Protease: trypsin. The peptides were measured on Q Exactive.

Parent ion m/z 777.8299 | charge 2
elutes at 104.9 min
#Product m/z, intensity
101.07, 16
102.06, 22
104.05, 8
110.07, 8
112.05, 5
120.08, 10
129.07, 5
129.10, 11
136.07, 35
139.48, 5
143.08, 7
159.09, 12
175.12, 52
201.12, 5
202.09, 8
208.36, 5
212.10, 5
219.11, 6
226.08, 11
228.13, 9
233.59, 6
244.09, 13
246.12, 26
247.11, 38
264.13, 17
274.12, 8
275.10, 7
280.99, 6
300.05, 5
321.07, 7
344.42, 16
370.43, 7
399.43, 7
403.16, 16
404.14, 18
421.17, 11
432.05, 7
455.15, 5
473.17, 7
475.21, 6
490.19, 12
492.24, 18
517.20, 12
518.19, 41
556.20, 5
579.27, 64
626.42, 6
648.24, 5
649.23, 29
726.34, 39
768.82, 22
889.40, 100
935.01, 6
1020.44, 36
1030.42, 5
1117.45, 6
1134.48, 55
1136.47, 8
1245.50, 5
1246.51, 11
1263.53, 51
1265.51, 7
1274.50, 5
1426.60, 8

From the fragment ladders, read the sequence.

Precursor: m/z 777.8299; charge: 2+; neutral mass: 1553.645 Da.

In the y series, reading runs from the C-terminus and begins at water plus a proton (19.018):
y1 175.12: +156.10 = R
y3 492.24: +317.12 = a gap (could be M + W, in either order)
y4 579.27: +87.03 = S
y5 726.34: +147.07 = F
y6 889.40: +163.06 = Y
y7 1020.44: +131.04 = M
y8 1134.48: +114.04 = N
y9 1263.53: +129.05 = E
y10 1426.60: +163.07 = Y
Gap from the last y ion to MH+: 128.05 = Q

What the steps support is QYENMYFS<gap 317.12>R; they leave the rest open.

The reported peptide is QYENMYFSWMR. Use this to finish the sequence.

317.12: WM, 317.120 by calculation
Whole peptide: calculated 1553.643 Da, measured 1553.645.

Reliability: 0.99
Assigned peaks: 889.40: y6 | 579.27: y4 | 1134.48: y8 | 175.12: y1 | 1263.53: y9 | 518.19: b4-NH3 | 726.34: y5 | 1020.44: y7 | 136.07: imm. Y | 649.23: b5-NH3 | 102.06: imm. E | 768.82: precursor-H2O++ | 492.24: y3 | 404.14: b3-NH3 | 264.13: a2 | 403.16: b3-H2O | 101.07: a1 | 244.09: int EN | 159.09: imm. W | 517.20: b4-H2O | 1246.51: y9-NH3 | 226.08: int EN-H2O | 421.17: b3 | 120.08: imm. F | 1426.60: y10 | 274.12: b2-H2O | 104.05: imm. M | 275.10: b2-NH3 | 1117.45: y8-NH3 | 475.21: y3-NH3 | 648.24: b5-H2O | 1245.50: y9-H2O